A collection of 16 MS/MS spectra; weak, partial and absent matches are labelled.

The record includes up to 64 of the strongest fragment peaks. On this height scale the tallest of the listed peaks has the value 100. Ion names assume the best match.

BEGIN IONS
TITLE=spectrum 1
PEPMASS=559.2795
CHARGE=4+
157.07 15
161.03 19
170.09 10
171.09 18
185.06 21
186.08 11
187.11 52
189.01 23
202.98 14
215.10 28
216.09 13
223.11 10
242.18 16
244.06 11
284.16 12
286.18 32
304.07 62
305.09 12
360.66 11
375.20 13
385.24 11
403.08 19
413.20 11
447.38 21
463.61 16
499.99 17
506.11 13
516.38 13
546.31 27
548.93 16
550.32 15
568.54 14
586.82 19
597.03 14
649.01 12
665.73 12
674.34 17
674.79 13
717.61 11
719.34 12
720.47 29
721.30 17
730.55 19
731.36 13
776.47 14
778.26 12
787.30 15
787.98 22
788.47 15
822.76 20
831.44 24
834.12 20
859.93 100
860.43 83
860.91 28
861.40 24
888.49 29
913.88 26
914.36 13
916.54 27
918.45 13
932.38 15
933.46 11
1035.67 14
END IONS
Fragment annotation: 546.31: y4, 674.34: y5, 888.49: y7, 586.82: y9 2+, 665.73: y11 2+, 730.55: y12 2+, 787.98: y13 2+, 831.44: y14 2+, 859.93: y15 2+, 916.54: y16 2+, 189.01: b2, 304.07: b3, 403.08: b4, 244.06: y2-H2O, 171.09: b2-H2O, 161.03: a2, 375.20: a4, 1035.67: y8 or b19-H2O 2+
First choice: TSDVIGSDEGTHFTLQVK[Carbamidomethyl]DK (65%); or TSDVIGSDEGTHFTLQVKD[Carbamidomethyl]K (5%); or something unlisted (30%)

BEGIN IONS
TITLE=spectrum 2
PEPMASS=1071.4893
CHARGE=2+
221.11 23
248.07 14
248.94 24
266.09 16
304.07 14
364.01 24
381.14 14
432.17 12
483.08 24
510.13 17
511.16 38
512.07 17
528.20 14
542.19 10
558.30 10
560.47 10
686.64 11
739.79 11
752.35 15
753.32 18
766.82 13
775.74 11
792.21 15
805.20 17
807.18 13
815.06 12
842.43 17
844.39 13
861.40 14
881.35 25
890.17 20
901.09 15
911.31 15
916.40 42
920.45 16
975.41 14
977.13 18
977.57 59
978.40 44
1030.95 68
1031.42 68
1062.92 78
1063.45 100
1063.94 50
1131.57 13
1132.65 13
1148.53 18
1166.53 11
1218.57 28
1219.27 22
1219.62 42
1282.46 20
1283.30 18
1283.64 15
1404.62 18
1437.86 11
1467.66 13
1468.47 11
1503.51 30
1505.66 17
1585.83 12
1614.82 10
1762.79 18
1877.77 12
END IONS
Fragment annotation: 304.07: y2, 432.17: y3, 977.57: y8, 1282.46: y11, 1467.66: y12, 1614.82: y13, 881.35: y14 2+, 266.09: b2, 381.14: b3, 528.20: b4, 248.07: b2-H2O, 248.94: b2-NH3, 364.01: b3-NH3, 510.13: b4-H2O, 511.16: b4-NH3, 842.43: b6-H2O, 1148.53: b9-NH3, 1062.92: parent-H2O 2+, 1063.45: parent-NH3 2+, 512.07: b4-NH3 isotope, 978.40: y8 isotope, 1283.30: y11 isotope, 1468.47: y12 isotope
First choice: QHDFFK[Carbamidomethyl]SAM[Oxidation]PEGYVQER (75%); or something unlisted (25%)

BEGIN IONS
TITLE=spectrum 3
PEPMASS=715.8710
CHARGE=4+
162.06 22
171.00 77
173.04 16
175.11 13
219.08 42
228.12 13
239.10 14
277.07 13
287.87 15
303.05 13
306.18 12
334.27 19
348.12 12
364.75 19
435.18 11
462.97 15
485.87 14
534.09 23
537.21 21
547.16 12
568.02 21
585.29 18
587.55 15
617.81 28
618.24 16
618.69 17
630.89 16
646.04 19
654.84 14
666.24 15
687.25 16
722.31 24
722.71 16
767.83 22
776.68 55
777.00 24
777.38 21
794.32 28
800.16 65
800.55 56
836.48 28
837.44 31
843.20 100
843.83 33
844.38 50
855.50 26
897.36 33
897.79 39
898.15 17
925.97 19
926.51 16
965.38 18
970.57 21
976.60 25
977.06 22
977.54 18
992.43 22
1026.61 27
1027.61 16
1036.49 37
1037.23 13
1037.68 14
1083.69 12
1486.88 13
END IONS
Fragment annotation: 303.05: y2, 537.21: y4, 666.24: y5, 836.48: y7, 965.38: y8, 1036.49: y9, 630.89: y11 2+, 687.25: y12 2+, 1486.88: y13, 800.55: y14 2+, 925.97: y16 2+, 617.81: y16 3+, 976.60: y17 2+, 722.31: y19 3+, 776.68: y20 3+, 843.20: y22 3+, 897.79: y23 3+, 171.00: b2, 462.97: b4, 534.09: b5, 992.43: b9-H2O, 306.18: a3, 435.18: a4
First choice: [Delta:H(2)C(2)]-SGYEAYLVTHNLLISHAEAVEAYRK (80%); or something unlisted (20%)

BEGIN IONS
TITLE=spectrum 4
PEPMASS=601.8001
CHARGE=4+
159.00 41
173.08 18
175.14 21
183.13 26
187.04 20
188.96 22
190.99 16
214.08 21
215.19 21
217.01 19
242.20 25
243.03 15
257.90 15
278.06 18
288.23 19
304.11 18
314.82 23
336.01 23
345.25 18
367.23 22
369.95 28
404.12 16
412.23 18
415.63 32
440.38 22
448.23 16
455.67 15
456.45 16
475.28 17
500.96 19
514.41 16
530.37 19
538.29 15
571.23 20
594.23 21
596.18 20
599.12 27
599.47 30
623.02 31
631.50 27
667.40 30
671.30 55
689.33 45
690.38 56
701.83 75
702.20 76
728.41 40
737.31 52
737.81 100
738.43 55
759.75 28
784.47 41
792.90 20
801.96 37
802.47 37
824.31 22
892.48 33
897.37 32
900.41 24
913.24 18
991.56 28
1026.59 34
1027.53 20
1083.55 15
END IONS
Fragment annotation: 599.47: y5, 784.47: y6, 897.37: y7, 1026.59: y8, 623.02: y10 2+, 702.20: y12 2+, 737.81: y13 2+, 801.96: y14 2+, 759.75: y21 3+, 689.33: b7, 530.37: b11 2+, 671.30: b7-H2O, 1027.53: y8 isotope
First choice: QTSAPFGLEAGTAFELK[Carbamidomethyl]EEGHK (25%); or something unlisted (75%)

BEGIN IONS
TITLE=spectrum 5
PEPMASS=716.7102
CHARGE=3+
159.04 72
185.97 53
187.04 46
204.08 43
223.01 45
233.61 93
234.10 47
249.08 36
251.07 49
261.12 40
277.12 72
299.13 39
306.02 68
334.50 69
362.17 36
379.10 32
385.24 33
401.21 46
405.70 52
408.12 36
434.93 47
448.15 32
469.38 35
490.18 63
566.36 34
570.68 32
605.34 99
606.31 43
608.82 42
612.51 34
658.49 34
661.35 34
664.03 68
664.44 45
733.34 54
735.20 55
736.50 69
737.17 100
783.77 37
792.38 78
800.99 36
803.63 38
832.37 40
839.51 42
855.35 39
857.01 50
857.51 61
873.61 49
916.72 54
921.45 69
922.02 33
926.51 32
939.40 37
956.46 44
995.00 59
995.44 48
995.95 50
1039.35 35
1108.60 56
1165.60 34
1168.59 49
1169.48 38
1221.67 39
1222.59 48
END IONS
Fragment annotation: 204.08: y2, 261.12: y3, 362.17: y4, 490.18: y6, 605.34: y7, 733.34: y8, 832.37: y9, 1108.60: y11, 1221.67: y12, 408.12: y12 3+, 736.50: y14 2+, 857.01: y16 2+, 921.45: y17 2+, 995.00: y18 2+, 159.04: b2, 306.02: b3, 926.51: b8, 1168.59: b10, 658.49: b11 2+, 606.31: y7 isotope, 1169.48: b10 isotope
First choice: SAFELQHLLEFVKDAGTGGK picked at isotope +1 (99%)
Chemical formula: C97H151N25O30; Matched intensity: 35%; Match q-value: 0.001

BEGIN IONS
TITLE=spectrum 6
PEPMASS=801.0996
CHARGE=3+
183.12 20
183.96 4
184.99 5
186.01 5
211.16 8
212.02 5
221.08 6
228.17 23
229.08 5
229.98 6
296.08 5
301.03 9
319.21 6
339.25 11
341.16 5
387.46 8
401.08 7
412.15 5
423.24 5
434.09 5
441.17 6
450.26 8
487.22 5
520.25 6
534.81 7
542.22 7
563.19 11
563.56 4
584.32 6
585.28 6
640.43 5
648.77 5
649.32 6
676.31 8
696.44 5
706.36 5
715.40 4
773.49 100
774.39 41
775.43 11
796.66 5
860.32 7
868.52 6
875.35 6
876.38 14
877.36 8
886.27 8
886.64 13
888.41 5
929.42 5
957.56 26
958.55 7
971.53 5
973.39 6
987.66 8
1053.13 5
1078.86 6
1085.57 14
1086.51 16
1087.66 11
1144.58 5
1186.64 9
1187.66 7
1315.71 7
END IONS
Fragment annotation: 319.21: y3, 450.26: y4, 563.19: y5, 676.31: y6, 773.49: y7, 387.46: y7 2+, 886.64: y8, 957.56: y9, 1085.57: y10, 1186.64: y11, 228.17: b2, 520.25: b4, 876.38: b7, 973.39: b8, 487.22: b8 2+, 1086.51: b9, 1315.71: b11, 301.03: y3-H2O, 211.16: b2-NH3, 774.39: y7 isotope, 877.36: b7 isotope, 958.55: y9 isotope, 1087.66: b9 isotope, 1187.66: y11 isotope
First choice: LNYEKPMPIQTQALPIIMSGR picked at isotope +1 (99%)
Chemical formula: C107H178N28O30S2; Matched intensity: 60%; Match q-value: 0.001

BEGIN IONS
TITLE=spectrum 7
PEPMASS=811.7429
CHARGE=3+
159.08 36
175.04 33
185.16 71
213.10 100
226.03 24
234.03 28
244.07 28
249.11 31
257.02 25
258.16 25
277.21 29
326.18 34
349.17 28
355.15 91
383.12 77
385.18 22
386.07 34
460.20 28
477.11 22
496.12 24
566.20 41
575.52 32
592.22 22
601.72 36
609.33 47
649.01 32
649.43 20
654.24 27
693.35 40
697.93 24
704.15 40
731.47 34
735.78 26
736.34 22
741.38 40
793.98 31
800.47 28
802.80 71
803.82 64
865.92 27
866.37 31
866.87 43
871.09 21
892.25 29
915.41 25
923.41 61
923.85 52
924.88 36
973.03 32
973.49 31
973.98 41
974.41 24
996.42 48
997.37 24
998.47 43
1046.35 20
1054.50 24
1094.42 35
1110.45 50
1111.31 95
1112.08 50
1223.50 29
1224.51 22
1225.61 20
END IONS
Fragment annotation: 175.04: y1, 609.33: y5, 601.72: y11 2+, 866.37: y16 2+, 923.41: y17 2+, 973.03: y18 2+, 649.01: y18 3+, 1054.50: y19 2+, 1111.31: y20 2+, 741.38: y20 3+, 213.10: b2, 326.18: b3, 1094.42: b20 2+, 592.22: y5-NH3, 185.16: a2
First choice: LVLYVN[Deamidated]GNKNDGGNDHISLYAR (65%); or LVLYVNGNKN[Deamidated]DGGNDHISLYAR (10%); or LVLYVNGN[Deamidated]KNDGGNDHISLYAR (10%)

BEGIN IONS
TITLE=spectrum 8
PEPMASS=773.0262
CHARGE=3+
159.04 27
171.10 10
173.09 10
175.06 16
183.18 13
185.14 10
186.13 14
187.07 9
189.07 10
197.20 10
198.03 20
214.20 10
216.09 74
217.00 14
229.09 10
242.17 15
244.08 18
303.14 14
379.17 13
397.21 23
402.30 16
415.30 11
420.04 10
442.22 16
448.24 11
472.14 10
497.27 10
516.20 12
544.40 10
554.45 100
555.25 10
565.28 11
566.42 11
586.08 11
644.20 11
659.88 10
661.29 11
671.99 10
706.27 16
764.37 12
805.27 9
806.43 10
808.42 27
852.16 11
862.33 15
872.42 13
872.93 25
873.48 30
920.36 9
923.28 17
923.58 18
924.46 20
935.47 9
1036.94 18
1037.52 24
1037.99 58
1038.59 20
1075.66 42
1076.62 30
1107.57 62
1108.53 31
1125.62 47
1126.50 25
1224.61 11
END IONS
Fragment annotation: 303.14: y3, 402.30: y4, 565.28: y5, 808.42: y8, 923.58: y9, 1125.62: y10, 1224.61: y11, 242.17: b2, 935.47: b9, 1036.94: b20 2+, 229.09: y2-NH3, 1107.57: y10-H2O, 397.21: b4-NH3, 544.40: b5-NH3, 214.20: a2, 1108.53: y10-H2O isotope, 1126.50: y10 isotope
First choice: QLTAFGSDDGTVW[Oxidation]DDGAYVGVK (40%); or something unlisted (60%)

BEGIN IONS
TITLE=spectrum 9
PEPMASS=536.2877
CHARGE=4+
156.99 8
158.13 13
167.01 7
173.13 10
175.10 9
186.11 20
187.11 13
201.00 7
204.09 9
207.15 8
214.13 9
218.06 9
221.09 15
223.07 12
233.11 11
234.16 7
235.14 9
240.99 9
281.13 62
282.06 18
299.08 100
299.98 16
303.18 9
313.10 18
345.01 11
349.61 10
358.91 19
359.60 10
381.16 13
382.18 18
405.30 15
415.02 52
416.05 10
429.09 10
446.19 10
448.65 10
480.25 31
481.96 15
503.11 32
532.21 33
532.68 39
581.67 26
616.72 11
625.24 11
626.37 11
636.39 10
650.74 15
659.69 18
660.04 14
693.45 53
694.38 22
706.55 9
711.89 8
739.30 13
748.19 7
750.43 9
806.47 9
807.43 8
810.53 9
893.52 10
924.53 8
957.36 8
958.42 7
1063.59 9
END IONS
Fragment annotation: 218.06: y2, 381.16: y3, 480.25: y4, 693.45: y6, 806.47: y7, 893.52: y8, 706.55: b6, 1063.59: b10, 532.68: b10 2+, 581.67: b11 2+, 625.24: b12 2+, 201.00: y2-NH3, 405.30: b3-NH3, 158.13: a1, 446.19: b8 2+ or b13 3+, 694.38: y6 isotope
First choice: K[Carbamidomethyl]VHVGQGQDGVSSINVVYAK (40%); or [Carbamidomethyl]-KVHVGQGQDGVSSINVVYAK (20%); or KVH[Carbamidomethyl]VGQGQDGVSSINVVYAK (10%); or something unlisted (30%)

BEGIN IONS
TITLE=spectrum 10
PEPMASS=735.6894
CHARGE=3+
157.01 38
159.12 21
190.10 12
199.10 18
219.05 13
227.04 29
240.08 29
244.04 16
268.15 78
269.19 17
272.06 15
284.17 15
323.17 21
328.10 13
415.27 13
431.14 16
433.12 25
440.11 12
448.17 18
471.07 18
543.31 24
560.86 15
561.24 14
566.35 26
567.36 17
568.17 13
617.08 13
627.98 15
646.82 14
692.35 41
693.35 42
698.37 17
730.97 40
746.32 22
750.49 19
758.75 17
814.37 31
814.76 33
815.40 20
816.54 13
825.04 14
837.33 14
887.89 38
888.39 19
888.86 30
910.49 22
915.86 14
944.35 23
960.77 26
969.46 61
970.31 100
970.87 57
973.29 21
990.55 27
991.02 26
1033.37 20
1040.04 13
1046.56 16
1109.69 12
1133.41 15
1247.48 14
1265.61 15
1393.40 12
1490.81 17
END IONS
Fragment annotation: 448.17: y4, 1133.41: y9, 1490.81: y12, 746.32: y12 2+, 814.76: y13 2+, 887.89: y14 2+, 969.46: y15 2+, 646.82: y15 3+, 1033.37: y16 2+, 268.15: b2, 431.14: b3, 973.29: b15 2+, 561.24: b4-NH3, 698.37: b5-NH3, 240.08: a2, 159.12: imm W
First choice: [Delta:H(2)C(2)]-LQYFHVEEDRNWNMGIK (85%); or something unlisted (15%)
Matched intensity: 29%; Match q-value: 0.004

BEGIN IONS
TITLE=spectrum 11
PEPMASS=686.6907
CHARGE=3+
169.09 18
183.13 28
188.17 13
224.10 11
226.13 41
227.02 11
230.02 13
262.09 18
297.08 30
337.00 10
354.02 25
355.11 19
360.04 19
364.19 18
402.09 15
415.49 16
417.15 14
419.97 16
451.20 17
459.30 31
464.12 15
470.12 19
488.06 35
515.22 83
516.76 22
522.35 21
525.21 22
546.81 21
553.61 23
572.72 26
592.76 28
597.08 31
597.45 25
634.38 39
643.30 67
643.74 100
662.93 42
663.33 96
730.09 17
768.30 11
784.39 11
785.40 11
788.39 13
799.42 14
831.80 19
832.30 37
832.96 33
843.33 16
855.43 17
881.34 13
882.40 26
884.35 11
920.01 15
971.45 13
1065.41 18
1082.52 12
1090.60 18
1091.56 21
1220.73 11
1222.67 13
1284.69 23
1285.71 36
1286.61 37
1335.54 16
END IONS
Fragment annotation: 262.09: y2, 1091.56: y9, 1285.71: y11, 643.74: y11 2+, 832.30: y14 2+, 881.34: y15 2+, 663.33: y17 3+, 169.09: b2, 297.08: b3, 597.08: b11 2+, 799.42: b14 2+, 1286.61: y11 isotope
First choice: APQVYTIPPPKEQ[Deamidated]M[Oxidation]AKDK (70%); or something unlisted (30%)

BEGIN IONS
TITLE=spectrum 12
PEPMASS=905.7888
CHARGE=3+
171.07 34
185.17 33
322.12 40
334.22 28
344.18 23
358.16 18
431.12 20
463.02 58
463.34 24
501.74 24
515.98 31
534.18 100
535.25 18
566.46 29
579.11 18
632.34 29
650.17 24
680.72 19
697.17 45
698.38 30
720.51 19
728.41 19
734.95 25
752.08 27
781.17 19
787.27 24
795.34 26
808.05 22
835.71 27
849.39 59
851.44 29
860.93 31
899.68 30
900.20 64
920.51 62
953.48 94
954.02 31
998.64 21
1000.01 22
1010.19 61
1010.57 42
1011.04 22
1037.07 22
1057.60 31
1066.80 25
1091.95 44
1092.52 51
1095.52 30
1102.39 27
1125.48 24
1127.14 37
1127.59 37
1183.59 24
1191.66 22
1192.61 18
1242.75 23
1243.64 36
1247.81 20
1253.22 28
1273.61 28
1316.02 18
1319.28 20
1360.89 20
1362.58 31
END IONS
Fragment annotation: 322.12: y2, 720.51: y6, 849.39: y7, 920.51: y8, 1057.60: y9, 1242.75: y11, 734.95: y13 2+, 860.93: y15 2+, 953.48: y17 2+, 1010.19: y18 2+, 1091.95: y19 2+, 1127.14: y20 2+, 752.08: y20 3+, 1191.66: y21 2+, 1273.61: y22 2+, 171.07: b2, 334.22: b3, 463.02: b4, 534.18: b5, 697.17: b6, 680.72: b12 2+, 998.64: b18 2+, 632.34: y5-NH3, 851.44: y15-H2O 2+, 728.41: b13-H2O 2+ or y19 3+, 535.25: b5 isotope
First choice: [Delta:H(2)C(2)]-SGYEAYLVSHNLLNAHAEAVEVFR (85%); or something unlisted (15%)
Matched intensity: 49%; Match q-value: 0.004

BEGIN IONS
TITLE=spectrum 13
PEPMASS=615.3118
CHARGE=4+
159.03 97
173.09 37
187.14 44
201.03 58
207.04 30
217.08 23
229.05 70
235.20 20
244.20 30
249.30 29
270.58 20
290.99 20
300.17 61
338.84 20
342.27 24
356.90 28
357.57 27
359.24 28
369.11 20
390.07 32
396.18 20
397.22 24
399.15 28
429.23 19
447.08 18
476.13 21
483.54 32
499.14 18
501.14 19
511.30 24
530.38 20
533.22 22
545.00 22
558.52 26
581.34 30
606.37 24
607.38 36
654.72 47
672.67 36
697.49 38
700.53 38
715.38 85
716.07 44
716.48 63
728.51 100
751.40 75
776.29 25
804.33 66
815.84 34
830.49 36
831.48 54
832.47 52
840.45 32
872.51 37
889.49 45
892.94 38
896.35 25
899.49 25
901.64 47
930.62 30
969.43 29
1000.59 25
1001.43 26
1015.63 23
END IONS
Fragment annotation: none
First choice: no peptide assigned

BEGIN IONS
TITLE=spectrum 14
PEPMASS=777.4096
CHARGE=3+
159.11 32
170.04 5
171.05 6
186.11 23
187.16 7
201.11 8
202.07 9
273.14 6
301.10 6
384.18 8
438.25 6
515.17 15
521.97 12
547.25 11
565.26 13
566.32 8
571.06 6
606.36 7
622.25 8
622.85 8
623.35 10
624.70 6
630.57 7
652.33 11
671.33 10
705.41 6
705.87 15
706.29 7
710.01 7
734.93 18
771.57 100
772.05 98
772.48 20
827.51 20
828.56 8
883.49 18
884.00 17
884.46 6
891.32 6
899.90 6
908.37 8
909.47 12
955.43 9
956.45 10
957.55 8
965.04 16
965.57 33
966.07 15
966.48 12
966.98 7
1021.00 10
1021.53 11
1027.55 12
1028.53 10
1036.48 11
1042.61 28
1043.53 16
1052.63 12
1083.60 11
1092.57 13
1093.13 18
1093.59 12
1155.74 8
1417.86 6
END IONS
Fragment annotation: 671.33: y6, 827.51: y8, 955.43: y9, 1042.61: y10, 521.97: y10 2+, 1155.74: y11, 652.33: y12 2+, 1417.86: y13, 883.49: y15 2+, 965.04: y16 2+, 705.41: y18 3+, 202.07: b4 2+, 565.26: b5, 908.37: b15 2+, 1036.48: b18 2+, 384.18: b4-H2O, 547.25: b5-H2O, 1083.60: b19-H2O 2+, 771.57: parent-H2O 3+, 828.56: y8 isotope, 1043.53: y10 isotope
First choice: ESGKYYK[Carbamidomethyl]DFLSQGVRPSALK (70%); or ESGKYYKD[Carbamidomethyl]FLSQGVRPSALK (5%); or something unlisted (25%)

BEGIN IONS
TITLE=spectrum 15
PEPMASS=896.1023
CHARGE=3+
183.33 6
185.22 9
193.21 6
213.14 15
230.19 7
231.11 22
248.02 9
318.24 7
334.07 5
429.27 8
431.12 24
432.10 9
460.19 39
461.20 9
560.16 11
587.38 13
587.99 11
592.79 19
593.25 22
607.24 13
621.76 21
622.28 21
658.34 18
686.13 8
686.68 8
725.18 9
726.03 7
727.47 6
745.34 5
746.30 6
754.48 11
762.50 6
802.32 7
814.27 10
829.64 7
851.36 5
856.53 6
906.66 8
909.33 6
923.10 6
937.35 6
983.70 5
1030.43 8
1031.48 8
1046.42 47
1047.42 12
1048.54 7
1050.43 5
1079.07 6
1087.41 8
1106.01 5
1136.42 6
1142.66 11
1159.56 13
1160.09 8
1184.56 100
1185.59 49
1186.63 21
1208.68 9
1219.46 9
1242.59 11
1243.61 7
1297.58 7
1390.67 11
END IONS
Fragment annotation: 248.02: y2, 460.19: y4, 607.24: y5, 754.48: y6, 1030.43: y8, 1087.41: y9, 1184.56: y10, 593.25: y10 2+, 1297.58: y11, 1050.43: y19 2+, 318.24: b2, 431.12: b3, 587.38: b5, 658.34: b6, 745.34: b7, 1046.42: b10, 1159.56: b11, 230.19: y2-H2O, 727.47: b7-H2O, 856.53: b8-H2O, 1242.59: b12-H2O, 621.76: b12-H2O 2+, 1031.48: b19-H2O 2+, 193.21: a1, 231.11: y2-NH3 or y4 2+, 432.10: b3 isotope, 461.20: y4 isotope, 1047.42: b10 isotope, 1185.59: y10 isotope, 1243.61: b12-H2O isotope
First choice: [Carbamidomethyl]-YPIGVASEGDITELPGFEFFPDTK (70%); or something unlisted (30%)

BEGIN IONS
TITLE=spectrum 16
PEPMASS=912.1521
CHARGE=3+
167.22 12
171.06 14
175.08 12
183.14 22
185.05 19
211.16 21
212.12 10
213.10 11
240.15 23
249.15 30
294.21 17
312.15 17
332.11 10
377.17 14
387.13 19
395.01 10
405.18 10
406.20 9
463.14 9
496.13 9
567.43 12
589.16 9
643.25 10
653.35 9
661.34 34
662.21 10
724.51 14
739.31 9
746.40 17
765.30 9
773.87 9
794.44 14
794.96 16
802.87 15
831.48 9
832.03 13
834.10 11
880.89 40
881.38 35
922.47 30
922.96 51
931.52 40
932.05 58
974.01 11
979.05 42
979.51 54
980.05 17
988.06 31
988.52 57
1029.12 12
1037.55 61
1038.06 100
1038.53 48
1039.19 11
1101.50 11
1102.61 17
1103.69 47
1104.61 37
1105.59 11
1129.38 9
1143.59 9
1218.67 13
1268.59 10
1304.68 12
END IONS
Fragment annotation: 249.15: y2, 661.34: y6, 213.10: b2, 739.31: b7, 746.40: b14 2+, 802.87: b15 2+, 831.48: b16 2+, 880.89: b17 2+, 931.52: b18 2+, 988.52: b19 2+, 1038.06: b20 2+, 724.51: b21 3+, 332.11: y3-H2O, 643.25: y6-H2O, 922.47: b18-H2O 2+, 979.05: b19-H2O 2+, 185.05: a2, 662.21: y6 isotope
First choice: IVGFHGQASDVVH[Carbamidomethyl]SIGVTIVPITTTE (20%); or IVGFHGQASD[Carbamidomethyl]VVHSIGVTIVPITTTE (5%); or IVGFH[Carbamidomethyl]GQASDVVHSIGVTIVPITTTE (5%); or something unlisted (70%)

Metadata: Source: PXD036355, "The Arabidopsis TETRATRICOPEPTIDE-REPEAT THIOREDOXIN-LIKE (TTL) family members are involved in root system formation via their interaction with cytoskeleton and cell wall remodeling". Species of origin: Arabidopsis thaliana. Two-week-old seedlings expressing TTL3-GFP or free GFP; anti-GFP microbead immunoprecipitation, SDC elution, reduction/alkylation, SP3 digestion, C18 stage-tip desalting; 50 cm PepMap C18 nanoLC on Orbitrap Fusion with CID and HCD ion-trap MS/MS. Proteolytic enzyme: trypsin. Spectra from Orbitrap Fusion. Fragments were measured at unit resolution, so match them within 0.5 m/z.